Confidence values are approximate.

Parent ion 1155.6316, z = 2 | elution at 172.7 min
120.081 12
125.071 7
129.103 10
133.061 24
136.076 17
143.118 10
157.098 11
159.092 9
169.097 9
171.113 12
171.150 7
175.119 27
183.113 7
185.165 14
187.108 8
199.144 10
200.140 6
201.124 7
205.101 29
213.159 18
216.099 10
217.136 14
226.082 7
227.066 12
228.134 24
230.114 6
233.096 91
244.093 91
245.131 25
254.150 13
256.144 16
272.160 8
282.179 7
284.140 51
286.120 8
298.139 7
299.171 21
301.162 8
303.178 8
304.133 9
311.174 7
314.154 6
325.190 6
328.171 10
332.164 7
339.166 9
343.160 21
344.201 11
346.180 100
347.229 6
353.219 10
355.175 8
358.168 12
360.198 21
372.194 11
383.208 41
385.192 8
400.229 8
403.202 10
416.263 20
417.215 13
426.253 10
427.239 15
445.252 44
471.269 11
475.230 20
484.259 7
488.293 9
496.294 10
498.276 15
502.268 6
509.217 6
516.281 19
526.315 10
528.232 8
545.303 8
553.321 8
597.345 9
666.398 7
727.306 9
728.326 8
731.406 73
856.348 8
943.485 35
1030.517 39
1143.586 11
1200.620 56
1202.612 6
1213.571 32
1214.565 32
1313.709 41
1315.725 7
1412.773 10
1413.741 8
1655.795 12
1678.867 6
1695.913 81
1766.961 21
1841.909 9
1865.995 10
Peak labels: internal VA-CO at 143.118; imm(W) at 159.092; internal AP at 169.097; internal VA at 171.113; internal VV-CO at 171.150; y1 at 175.119; internal LS-H2O at 183.113; internal LV-CO at 185.165; internal SV at 187.108; internal VV at 199.144; internal LS at 201.124; a2 at 205.101; internal LV at 213.159; internal ML-CO at 217.136; b2 at 233.096; internal ML at 245.131; internal PW-CO at 256.144; internal PW at 284.140; y2 at 303.178; b3-H2O at 328.171; internal MLV at 344.201; b3 at 346.180; internal APW at 355.175; internal PWV at 383.208; y3 at 416.263; b4-H2O at 427.239; b4 at 445.252; internal PWVL at 496.294; internal PDSVE at 528.232; y4 at 545.303; b6-H2O at 597.345; internal PWVLGL at 666.398; y6 at 731.406; y8 at 943.485; y9 at 1030.517; y11 at 1200.620; y12 at 1313.709; y13 at 1412.773; y15-NH3 at 1678.867; y15 at 1695.913; y16 at 1766.961; y17 at 1865.995
Shortlist: {"TMLVVAPWVLGLSPDSVEIQR": "99%"}
PTMs: none | Molecular formula: C105H172N26O30S | Precursor mass error: +1.4 ppm | Matched intensity: 58% | Bond coverage: 15 of 20 | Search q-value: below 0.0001 | Protein's organism: Proteus mirabilis | Precursor neutral mass: 2309.249 Da | Stretches of unproven order: T1-M2, P7-W8, G11-L12, P14-D15, S16-V17

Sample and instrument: Species listed for the study: Candida albicans and Proteus mirabilis HI4320. Pellets were bead-beaten in SDS lysis buffer; supernatants were concentrated on C4 SPE. Proteins were reduced, alkylated, acetone-precipitated and digested with trypsin/LysC. Nano-LC on a 50 cm C18 column, positive ESI, Q Exactive HF data-dependent Top15 HCD, label-free. Experimental condition: strain: HI4320; medium: KBM cell culture medium; treatment: none (unconditioned medium); time: 5 h. Digest: trypsin. MS used: Q Exactive HF.